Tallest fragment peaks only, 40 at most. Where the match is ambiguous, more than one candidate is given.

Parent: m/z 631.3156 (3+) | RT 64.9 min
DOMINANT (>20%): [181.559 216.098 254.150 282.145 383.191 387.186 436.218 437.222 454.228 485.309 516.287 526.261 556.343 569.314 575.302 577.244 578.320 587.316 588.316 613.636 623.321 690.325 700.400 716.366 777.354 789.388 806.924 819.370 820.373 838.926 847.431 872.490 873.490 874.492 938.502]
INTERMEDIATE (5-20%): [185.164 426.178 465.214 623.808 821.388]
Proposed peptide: SQVM[Oxidation]EVGGDKDDEIILK, probability 60%; alternatively none of these, probability 40%
Measured neutral mass: 1890.925 Da
Annotation:
| m/z | ion |
|---|---|
| 216.098 | b2 |
| 690.325 | b6 |
| 789.388 | y14(2+) |
| 806.924 | y15-CH4SO(2+) |
| 838.926 | y15(2+) |

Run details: The sample is from Mus musculus. Sample conditions: strain: immortalized bone-marrow-derived macrophages (iBMDM); material: cells; genotype: wild type; treatment: Pam3CSK4 priming then transfected Kdo2-lipid A (double stimulation); time: 6 h priming then 24 h transfection. Digested with trypsin. Fragmentation was carried out by HCD, with LTQ Orbitrap Elite as the instrument.